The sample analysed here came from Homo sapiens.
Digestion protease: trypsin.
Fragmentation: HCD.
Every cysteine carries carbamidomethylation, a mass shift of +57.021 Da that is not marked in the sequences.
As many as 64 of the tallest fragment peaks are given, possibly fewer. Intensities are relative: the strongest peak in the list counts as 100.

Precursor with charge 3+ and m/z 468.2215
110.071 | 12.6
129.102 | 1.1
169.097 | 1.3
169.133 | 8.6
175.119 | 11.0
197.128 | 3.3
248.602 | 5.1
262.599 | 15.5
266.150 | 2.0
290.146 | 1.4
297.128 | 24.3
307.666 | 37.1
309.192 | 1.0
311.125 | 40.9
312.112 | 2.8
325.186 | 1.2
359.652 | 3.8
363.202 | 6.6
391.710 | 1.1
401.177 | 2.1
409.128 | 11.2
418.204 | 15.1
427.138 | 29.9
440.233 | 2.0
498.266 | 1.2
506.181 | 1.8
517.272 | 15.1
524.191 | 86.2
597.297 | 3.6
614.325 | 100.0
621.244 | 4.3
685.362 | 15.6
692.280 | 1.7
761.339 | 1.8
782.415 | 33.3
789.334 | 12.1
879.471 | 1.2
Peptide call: (+43.01)-HMDPPPAPVQDR
Confidence: 99%
PTMs: carbamylation on the N-terminus; Formula: C59H91N19O19S; Monoisotopic mass: 1401.6459 Da; Intensity explained: 93%; Source protein: Microtubule-associated protein 1B (MAP1B, P46821); Residues: 2197-2208; Precursor neutral mass: 1401.643 Da; Residues the ladder does not order: H1-M2
Peak identities: 175.119 [y1] | 290.146 [y2] | 418.204 [y3] | 517.272 [y4] | 614.325 [y5] | 307.666 [y5(2+)] | 685.362 [y6] | 782.415 [y7] | 391.710 [y7(2+)] | 879.471 [y8] | 440.233 [y8(2+)] | 312.112 [b2] | 427.138 [b3] | 524.191 [b4] | 262.599 [b4(2+)] | 621.244 [b5] | 311.125 [b5(2+)] | 359.652 [b6(2+)] | 789.334 [b7] | 401.177 [y3-NH3] | 597.297 [y5-NH3] | 409.128 [b3-H2O] | 506.181 [b4-H2O] | 761.339 [a7] | 169.097 [PA internal] | 169.133 [PV-CO internal] | 197.128 [PV internal] | 266.150 [PPA internal] | 325.186 [PVQ internal] | 363.202 [PPPA internal] | 110.071 [imm H]